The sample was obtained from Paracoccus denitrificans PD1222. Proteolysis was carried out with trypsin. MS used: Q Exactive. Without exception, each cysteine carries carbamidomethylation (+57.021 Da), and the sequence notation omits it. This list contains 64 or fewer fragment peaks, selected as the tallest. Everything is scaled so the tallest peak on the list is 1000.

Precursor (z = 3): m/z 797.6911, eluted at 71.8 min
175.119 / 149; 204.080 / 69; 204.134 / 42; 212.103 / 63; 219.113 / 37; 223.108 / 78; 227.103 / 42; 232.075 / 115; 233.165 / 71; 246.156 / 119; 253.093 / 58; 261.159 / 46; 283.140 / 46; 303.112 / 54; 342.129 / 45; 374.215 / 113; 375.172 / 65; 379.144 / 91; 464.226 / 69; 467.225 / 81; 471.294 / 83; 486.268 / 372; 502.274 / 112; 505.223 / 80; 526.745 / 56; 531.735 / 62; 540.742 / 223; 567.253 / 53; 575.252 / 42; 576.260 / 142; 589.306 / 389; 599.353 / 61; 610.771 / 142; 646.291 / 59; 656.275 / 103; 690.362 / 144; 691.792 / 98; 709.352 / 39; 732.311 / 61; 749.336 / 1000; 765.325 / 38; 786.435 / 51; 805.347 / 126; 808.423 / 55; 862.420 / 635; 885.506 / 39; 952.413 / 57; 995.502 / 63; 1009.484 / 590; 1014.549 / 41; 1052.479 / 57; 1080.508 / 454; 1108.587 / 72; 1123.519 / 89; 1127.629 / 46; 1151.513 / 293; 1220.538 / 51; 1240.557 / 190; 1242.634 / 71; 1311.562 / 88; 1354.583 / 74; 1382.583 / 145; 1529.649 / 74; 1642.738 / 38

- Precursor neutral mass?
  Neutral mass: 2390.051 Da; formula: (m/z − 1.00728) × 3.

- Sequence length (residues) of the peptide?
  A total of 21 residues.

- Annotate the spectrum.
  175.119 y_1 +R, 246.156 y_2 +A, 374.215 y_3 +Q, 502.274 y_4 +Q, 589.306 y_5 +S, 749.336 y_6 +C, 375.172 y_6++, 862.420 y_7 +L, 1009.484 y_8 +F, 1240.557 y_10 +CA, 464.226 b_4, 805.347 b_7 +PED, 952.413 b_8 +F, 505.223 b_9++ +G, 540.742 b_10++ +A, 1151.513 b_11 +A, 576.260 b_11++, 656.275 b_12++ +C, 1382.583 b_13 +A, 691.792 b_13++, 1529.649 b_14 +F, 765.325 b_14++, 1642.738 b_15 +L, 732.311 y_6-NH3, 531.735 b_10-H2O++, 567.253 b_11-H2O++, 223.108 a_2, 1123.519 a_11, 1354.583 a_13, 204.080 int(AC-CO), 219.113 int(AF), 227.103 int(PE), 232.075 int(AC), 233.165 int(FL-CO), 261.159 int(FL), 303.112 int(AAC), 342.129 int(PED), 379.144 int(CAF)

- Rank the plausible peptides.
  1) SYGRPEDFGAACAFLCSQQAR: 0.99

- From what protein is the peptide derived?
  Short-chain dehydrogenase/reductase SDR (Pden_2349, A1B4J5), residues 222 to 242.

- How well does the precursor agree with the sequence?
  The calculated m/z equals 797.6917; accordingly, the error equals -0.7 ppm.

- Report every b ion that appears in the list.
  b4, b7, b8, b9, b10, b11, b12, b13, b14 and b15.

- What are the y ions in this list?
  y1, y2, y3, y4, y5, y6, y7, y8 and y10.